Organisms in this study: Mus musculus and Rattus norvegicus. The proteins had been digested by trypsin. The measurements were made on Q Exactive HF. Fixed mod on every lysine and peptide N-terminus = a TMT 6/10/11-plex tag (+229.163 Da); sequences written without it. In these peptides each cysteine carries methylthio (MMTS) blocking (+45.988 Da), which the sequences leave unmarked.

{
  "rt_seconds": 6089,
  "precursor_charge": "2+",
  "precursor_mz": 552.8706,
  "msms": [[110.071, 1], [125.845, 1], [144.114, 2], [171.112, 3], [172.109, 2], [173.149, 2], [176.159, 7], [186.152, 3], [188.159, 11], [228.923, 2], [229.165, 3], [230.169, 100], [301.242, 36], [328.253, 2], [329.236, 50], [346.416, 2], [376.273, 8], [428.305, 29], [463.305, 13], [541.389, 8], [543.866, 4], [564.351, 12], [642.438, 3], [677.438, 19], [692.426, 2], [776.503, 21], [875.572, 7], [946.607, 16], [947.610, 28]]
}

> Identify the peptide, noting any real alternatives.
VVLYLLR, probable, 85%

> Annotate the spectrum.
564.351 [y4] | 677.438 [y5] | 776.503 [y6] | 329.236 [b1] | 428.305 [b2] | 541.389 [b3] | 301.242 [a1] | 543.866 [parent-H2O++] | 230.169 [tag ion]

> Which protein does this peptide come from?
Protein-L-isoaspartate O-methyltransferase (Pcmt1, E0CYV0, Mus musculus), residues 48 to 54 (not unique: other genes encoding it, 1).

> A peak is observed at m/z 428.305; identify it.
The identity of the m/z 428.305 peak is b2: the first 2 residues (VV), charge 1+.

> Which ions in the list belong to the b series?
b1, b2 and b3.